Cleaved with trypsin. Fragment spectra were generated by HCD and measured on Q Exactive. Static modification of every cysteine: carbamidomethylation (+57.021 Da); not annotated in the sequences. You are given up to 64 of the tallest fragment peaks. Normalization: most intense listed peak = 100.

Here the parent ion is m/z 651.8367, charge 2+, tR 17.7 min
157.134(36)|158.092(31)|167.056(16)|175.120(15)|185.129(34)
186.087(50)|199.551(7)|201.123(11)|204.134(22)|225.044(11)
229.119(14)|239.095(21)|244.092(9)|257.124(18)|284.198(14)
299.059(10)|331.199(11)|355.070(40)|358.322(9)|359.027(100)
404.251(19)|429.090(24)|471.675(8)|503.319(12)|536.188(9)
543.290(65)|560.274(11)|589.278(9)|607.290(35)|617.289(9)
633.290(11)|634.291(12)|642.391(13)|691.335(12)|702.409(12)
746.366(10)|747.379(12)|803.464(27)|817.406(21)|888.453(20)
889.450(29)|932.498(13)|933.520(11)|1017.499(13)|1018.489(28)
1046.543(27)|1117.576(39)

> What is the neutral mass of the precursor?
The expression (m/z − 1.00728) × 2 evaluates to 1301.659 Da.

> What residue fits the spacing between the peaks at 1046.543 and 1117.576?
Difference 71.033, in line with alanine (A) (residue mass 71.037).

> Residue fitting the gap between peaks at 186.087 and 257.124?
With a residue mass of 71.037, alanine (A) matches the gap of 71.037.

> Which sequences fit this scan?
#1 NAANETAQVSIGK - very strong, 99%

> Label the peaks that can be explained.
186.087	b2
1117.576	y11
158.092	a2
1046.543	y10
803.464	y8
204.134	y2
404.251	y4
257.124	b3
932.498	y9
503.319	y5
702.409	y7

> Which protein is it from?
Eukaryotic translation initiation factor 4E-1 (eIF4E, A0A075QQ08, Nicotiana tabacum), residues 177 to 189; it is shared, with other genes numbering 5.

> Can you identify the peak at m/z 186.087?
m/z 186.087 is due to b2, that is, the first 2 residues (NA), charge 1+.

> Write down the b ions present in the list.
b2 and b3.